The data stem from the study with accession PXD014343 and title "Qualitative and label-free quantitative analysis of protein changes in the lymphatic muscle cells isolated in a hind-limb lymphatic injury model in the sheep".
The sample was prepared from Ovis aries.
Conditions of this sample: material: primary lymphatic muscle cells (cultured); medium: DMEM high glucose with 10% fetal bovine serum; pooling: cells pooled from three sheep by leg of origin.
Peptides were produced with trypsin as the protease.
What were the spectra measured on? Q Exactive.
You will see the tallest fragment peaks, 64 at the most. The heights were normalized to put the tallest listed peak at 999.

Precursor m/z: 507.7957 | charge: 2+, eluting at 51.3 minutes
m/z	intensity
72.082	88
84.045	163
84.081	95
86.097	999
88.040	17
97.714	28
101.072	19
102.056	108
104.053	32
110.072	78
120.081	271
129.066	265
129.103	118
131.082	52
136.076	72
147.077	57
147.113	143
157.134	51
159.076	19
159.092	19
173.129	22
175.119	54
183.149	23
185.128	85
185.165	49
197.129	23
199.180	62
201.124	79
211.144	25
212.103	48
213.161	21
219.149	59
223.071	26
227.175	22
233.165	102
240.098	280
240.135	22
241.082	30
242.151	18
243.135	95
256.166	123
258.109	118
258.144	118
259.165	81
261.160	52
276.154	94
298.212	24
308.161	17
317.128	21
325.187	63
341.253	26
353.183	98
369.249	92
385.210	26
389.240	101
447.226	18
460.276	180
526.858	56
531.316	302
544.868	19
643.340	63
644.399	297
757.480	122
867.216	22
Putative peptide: EQILAALEK
Confidence in the match: confident
Modified residues: none; Chemical formula: C45H79N11O15; Mass error: +1.1 ppm; Explained intensity: 67%; Precursor neutral mass: 1013.577 Da; Order taken from the database: E1-Q2
Peaks accounted for:
72.082	88	?
84.045	163	immonium E-H2O
84.081	95	immonium K-NH3
86.097	999	immonium L/I
88.040	17	?
97.714	28	?
101.072	19	immonium Q
102.056	108	a1
104.053	32	?
110.072	78	?
120.081	271	?
129.066	265	?
129.103	118	y1-H2O
131.082	52	?
136.076	72	?
147.077	57	?
147.113	143	y1
157.134	51	int(LA-CO)
159.076	19	?
159.092	19	?
173.129	22	?
175.119	54	?
183.149	23	?
185.128	85	int(LA)
185.165	49	?
197.129	23	?
199.180	62	int(IL-CO)
201.124	79	?
211.144	25	?
212.103	48	?
213.161	21	?
219.149	59	?
223.071	26	?
227.175	22	int(IL)
233.165	102	?
240.098	280	b2-H2O
240.135	22	?
241.082	30	b2-NH3
242.151	18	int(QI)
243.135	95	int(LE)
256.166	123	int(LAA)
258.109	118	b2
258.144	118	y2-H2O
259.165	81	?
261.160	52	?
276.154	94	y2
298.212	24	int(ILA)
308.161	17	?
317.128	21	?
325.187	63	?
341.253	26	?
353.183	98	b3-H2O
369.249	92	int(ILAA)
385.210	26	int(AALE)
389.240	101	y3
447.226	18	?
460.276	180	y4
526.858	56	?
531.316	302	y5
544.868	19	?
643.340	63	?
644.399	297	y6
757.480	122	y7
867.216	22	?